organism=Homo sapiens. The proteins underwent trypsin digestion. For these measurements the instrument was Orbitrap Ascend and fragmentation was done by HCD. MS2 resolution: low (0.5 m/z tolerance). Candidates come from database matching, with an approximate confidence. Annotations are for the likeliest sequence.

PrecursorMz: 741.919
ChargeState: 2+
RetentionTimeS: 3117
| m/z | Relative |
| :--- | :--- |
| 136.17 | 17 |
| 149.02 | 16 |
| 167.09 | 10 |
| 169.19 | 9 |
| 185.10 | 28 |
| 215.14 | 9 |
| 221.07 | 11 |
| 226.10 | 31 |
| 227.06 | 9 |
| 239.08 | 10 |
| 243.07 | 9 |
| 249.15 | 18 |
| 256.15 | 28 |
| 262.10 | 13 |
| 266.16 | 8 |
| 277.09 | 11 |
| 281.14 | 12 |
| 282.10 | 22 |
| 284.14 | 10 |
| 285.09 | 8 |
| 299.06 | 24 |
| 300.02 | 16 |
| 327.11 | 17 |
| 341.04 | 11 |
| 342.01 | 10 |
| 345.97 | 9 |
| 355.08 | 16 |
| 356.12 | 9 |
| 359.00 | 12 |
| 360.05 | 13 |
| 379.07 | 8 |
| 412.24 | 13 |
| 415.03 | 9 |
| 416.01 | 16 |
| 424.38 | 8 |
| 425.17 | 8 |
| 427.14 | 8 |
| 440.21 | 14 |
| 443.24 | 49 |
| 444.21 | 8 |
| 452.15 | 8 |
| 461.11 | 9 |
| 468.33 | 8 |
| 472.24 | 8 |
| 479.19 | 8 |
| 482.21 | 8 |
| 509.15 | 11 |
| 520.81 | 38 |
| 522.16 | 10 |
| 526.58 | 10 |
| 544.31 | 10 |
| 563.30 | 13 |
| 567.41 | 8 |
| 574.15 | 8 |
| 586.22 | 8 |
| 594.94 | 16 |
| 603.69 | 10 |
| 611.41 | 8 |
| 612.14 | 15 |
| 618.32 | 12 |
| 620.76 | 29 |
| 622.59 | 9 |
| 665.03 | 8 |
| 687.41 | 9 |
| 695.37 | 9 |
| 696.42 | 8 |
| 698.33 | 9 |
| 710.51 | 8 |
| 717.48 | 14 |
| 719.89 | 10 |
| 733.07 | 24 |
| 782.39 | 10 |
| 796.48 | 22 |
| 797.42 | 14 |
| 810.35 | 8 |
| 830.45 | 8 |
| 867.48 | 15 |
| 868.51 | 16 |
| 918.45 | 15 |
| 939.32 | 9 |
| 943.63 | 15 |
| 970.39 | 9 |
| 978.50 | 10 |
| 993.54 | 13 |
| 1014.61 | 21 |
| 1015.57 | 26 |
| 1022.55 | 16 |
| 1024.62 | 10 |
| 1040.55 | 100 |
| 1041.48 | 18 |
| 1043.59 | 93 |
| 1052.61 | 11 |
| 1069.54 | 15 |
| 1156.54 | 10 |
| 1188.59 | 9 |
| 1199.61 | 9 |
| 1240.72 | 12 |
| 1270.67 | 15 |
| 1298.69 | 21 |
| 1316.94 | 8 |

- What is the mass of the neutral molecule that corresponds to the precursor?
  1481.823 Da, from (m/z − 1.00728) × 2.

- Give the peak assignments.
  * 167.09 = y1-H2O
* 185.10 = y1
* 249.15 = a2
* 266.16 = y2-H2O
* 277.09 = b2
* 284.14 = y2
* 443.24 = b3
* 444.21 = b3 isotope
* 520.81 = y9(2+)
* 522.16 = b4-H2O
* 544.31 = y4
* 733.07 = precursor-H2O(2+)
* 939.32 = b8
* 943.63 = y8
* 1022.55 = y9-H2O
* 1040.55 = y9
* 1041.48 = y9 isotope
* 1052.61 = b9
* 1199.61 = b10
* 1298.69 = b11

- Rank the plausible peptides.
  YLR[Label:13C(6)15N(4)]PPNTSLFVR[Label:13C(6)15N(4)]
Match probability: 99%

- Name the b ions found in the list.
  b2, b3, b8, b9, b10 and b11.